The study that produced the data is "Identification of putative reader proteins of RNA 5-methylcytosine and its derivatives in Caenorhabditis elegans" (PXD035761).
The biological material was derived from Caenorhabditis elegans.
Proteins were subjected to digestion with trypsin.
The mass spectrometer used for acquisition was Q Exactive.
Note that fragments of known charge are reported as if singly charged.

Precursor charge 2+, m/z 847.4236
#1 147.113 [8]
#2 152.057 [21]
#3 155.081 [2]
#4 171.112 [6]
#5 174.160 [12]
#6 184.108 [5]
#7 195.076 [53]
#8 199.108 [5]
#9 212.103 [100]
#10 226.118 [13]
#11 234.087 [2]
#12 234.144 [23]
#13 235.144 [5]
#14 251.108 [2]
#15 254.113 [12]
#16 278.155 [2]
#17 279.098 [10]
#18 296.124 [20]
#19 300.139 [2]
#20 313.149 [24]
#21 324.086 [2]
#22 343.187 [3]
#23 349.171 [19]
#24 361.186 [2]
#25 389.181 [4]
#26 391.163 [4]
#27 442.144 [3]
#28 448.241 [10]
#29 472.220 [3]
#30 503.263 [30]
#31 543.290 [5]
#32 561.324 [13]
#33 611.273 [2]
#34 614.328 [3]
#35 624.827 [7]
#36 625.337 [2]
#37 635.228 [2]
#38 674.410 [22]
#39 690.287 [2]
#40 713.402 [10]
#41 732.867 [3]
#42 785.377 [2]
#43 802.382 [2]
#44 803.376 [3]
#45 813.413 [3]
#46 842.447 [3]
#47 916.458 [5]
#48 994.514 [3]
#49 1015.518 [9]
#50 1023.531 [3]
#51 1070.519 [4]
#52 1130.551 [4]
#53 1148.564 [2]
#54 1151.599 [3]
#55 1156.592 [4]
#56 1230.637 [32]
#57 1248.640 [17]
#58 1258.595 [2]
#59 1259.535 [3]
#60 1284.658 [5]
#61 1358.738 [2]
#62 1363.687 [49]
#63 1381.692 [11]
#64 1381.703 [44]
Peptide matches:
* NPTPGAYTW(diox)ILVDSK, 90%
PTMs: dioxidation on W9 | Elemental formula: C77H116N18O25 | Calculated monoisotopic mass: 1692.8359 Da | Bonds covered: 12 of 14 | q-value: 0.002 | Precursor neutral mass: 1692.833 Da | Order not fixed by the main ion series: N1-P2, Y7-T8
Ion assignments:
ion	m/z
y1	147.113
y2	234.144
y3	349.171
y4	448.241
y5	561.324
y6	674.410
y9	1156.592
y10^2	614.328
y11	1284.658
y12	1381.703
b2	212.103
b3	313.149
b8	802.382
y12-H2O	1363.687
y13-H2O^2	732.867
b2-NH3	195.076
b3-NH3	296.124
a2	184.108
int. PG	155.081
int. PT-CO	171.112
int. PT	199.108
int. PGA	226.118
int. PGAY	389.181